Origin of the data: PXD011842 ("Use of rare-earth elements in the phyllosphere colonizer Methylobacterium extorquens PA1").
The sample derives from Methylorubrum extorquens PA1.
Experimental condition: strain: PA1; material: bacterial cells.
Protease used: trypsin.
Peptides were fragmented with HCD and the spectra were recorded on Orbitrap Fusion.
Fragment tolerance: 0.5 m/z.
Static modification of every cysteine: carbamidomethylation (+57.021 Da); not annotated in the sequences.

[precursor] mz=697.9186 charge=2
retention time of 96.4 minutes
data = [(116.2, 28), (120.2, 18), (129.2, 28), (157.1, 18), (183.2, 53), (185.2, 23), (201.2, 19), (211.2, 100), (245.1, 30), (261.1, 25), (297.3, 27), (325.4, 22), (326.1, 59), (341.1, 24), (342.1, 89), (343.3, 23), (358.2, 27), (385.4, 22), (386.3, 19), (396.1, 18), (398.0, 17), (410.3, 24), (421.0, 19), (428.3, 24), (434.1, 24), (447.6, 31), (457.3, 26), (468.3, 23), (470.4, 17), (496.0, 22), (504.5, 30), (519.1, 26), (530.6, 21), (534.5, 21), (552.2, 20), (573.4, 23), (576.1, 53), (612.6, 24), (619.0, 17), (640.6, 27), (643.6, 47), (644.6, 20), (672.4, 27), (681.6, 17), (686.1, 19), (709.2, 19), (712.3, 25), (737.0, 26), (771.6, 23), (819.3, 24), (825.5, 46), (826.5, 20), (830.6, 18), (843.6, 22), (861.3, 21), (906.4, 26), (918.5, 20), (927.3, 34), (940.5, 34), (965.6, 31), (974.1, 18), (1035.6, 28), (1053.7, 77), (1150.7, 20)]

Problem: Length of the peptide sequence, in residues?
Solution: Residue count: 12.

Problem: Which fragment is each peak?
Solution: 245.1: y2 +LL | 342.1: y3 +P | 457.3: y4 +D | 830.6: y7 +FIL | 927.3: y8 +P | 211.2: b2 +IP | 468.3: b4 +KE | 712.3: b6 +PF | 825.5: b7 +I | 1053.7: b9 +LD | 1150.7: b10 +P | 576.1: b10 2+ | 1035.6: b9-H2O | 183.2: a2 | 120.2: imm. F | 826.5: b7 iso1

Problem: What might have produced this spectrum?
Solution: IPKEPFILDPLL
Assignment confidence: 99%